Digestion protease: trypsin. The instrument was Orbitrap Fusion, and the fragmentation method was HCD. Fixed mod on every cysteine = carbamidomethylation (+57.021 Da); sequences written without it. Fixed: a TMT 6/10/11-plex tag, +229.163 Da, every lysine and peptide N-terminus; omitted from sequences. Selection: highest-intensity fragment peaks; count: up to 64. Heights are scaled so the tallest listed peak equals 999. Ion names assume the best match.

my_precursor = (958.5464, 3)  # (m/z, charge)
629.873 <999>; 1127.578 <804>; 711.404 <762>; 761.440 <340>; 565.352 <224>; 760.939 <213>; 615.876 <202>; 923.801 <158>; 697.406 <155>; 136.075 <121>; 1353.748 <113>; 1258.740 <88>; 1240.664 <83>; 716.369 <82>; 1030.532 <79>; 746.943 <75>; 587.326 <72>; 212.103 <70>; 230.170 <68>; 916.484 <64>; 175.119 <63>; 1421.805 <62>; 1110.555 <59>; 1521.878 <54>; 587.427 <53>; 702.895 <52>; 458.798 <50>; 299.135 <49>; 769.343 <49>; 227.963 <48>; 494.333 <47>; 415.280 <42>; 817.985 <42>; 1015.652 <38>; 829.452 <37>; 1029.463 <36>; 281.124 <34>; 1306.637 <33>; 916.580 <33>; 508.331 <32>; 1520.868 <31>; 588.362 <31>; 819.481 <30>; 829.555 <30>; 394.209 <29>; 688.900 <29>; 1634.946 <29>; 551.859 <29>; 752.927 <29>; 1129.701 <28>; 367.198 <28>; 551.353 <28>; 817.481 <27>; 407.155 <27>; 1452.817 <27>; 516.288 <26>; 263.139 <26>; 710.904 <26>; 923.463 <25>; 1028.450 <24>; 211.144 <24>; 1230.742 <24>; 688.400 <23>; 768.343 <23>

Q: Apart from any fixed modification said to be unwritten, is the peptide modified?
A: No, none.

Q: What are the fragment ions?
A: 175.119 -> y1, 516.288 -> y5, 587.326 -> y6, 716.369 -> y7, 829.452 -> y8, 916.484 -> y9, 1030.532 -> y10, 1127.578 -> y11, 1240.664 -> y12, 1353.748 -> y13, 1452.817 -> y14, 587.427 -> b1, 829.555 -> b3, 415.280 -> b3^2+, 916.580 -> b4, 458.798 -> b4^2+, 1015.652 -> b5, 508.331 -> b5^2+, 1129.701 -> b6, 565.352 -> b6^2+, 1258.740 -> b7, 629.873 -> b7^2+, 1421.805 -> b8, 711.404 -> b8^2+, 1520.868 -> b9, 760.939 -> b9^2+, 817.481 -> b10^2+, 1110.555 -> y11-NH3, 702.895 -> b8-NH3^2+, 1230.742 -> a7, 211.144 -> internal IP, 212.103 -> internal PN, 263.139 -> internal YV, 281.124 -> internal PNS-H2O, 299.135 -> internal PNS, 407.155 -> internal NEY, 136.075 -> Y immonium, 230.170 -> cleaved tag, 761.440 -> b9^2+ M+1, 817.985 -> b10^2+ M+1, 1521.878 -> b9 M+1

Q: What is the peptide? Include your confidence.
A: KIESVNEYVLIPNSIEAAQAAR
Chance of being right: 99%
Could also be: none close

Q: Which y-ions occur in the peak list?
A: y1, y5, y6, y7, y8, y9, y10, y11, y12, y13 and y14.

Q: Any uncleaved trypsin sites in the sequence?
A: 1, after K1.

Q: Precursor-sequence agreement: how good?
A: The expected m/z is 958.5427, making the error +3.8 ppm.